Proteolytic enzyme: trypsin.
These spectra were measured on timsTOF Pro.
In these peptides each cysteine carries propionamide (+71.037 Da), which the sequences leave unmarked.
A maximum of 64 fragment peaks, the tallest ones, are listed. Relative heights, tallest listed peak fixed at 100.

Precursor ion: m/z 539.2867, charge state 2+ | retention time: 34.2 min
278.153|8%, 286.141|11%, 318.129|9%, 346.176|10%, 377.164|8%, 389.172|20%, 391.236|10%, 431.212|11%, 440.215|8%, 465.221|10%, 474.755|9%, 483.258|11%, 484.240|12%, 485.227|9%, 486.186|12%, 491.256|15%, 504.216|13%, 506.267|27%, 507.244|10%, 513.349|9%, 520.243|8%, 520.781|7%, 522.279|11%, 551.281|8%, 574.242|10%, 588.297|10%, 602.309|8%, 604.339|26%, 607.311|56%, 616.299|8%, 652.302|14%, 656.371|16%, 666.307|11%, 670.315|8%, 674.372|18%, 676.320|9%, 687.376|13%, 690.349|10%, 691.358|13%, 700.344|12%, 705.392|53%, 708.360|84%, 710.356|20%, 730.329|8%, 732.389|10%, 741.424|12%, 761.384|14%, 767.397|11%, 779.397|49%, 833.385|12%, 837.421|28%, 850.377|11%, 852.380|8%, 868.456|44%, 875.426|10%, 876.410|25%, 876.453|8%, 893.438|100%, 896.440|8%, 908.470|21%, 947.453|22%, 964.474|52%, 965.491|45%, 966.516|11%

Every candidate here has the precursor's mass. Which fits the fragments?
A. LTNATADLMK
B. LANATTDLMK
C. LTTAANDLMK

Option B, LANATTDLMK.

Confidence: near certain
Fragment annotation:
y8	893.438
y6	708.360
y5	607.311
y9	964.474
y7	779.397
y4	506.267
y8-NH3	876.410
y9-NH3	947.453
y7-H2O	761.384
TTDL internal	431.212
y6-H2O	690.349
y8-H2O	875.426
y3	391.236
TTD internal	318.129
y2	278.153